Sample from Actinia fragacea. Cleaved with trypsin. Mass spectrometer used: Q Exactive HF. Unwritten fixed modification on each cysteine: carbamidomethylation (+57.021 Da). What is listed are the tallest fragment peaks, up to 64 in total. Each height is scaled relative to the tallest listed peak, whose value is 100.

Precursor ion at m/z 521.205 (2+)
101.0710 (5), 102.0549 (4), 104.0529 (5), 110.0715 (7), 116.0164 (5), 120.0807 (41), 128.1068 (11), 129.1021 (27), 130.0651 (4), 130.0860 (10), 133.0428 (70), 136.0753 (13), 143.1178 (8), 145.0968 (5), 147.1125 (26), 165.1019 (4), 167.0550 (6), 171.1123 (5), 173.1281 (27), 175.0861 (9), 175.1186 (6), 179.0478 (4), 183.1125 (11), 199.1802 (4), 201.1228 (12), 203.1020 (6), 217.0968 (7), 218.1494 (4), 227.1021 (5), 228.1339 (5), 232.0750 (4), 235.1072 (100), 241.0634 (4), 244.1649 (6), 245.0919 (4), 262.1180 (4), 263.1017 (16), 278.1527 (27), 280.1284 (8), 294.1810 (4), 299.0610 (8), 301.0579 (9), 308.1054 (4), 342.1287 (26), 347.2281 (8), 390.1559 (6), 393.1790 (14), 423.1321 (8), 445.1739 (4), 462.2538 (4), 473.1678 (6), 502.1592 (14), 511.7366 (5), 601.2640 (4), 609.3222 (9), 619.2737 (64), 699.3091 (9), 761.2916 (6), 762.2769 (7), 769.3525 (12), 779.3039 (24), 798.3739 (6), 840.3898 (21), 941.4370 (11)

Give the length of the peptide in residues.
Its length is 8 residues.

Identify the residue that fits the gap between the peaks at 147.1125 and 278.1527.
Delta = 131.0402; match: methionine (M) (residue mass 131.0405).

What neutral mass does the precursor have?
Subtract 1.00728 from the m/z and multiply the result by 2: 1040.395 Da.

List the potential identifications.
DFCPEDMK
Match confidence: 99%
Could also be: none

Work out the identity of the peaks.
m/z 102.0549: immonium E
m/z 104.0529: immonium M
m/z 120.0807: immonium F
m/z 129.1021: y_1-H2O
m/z 130.0860: y_1-NH3
m/z 133.0428: immonium C(cam)
m/z 147.1125: y_1
m/z 227.1021: PE internal
m/z 235.1072: a_2
m/z 245.0919: b_2-H2O
m/z 263.1017: b_2
m/z 278.1527: y_2
m/z 308.1054: FC internal
m/z 342.1287: PED internal
m/z 390.1559: y_6(2+)
m/z 393.1790: y_3
m/z 423.1321: b_3
m/z 473.1678: PEDM internal
m/z 502.1592: CPED internal
m/z 601.2640: y_5-H2O
m/z 619.2737: y_5
m/z 761.2916: y_6-H2O
m/z 762.2769: y_6-NH3
m/z 779.3039: y_6
Probable second peptide in the scan: VTACFDSLK, charge 2, m/z 520.76; its peaks: b_2 201.1228, y_3 347.2281, y_4 462.2538, y_5 609.3222, y_6 769.3525, y_7 840.3898, y_8 941.4370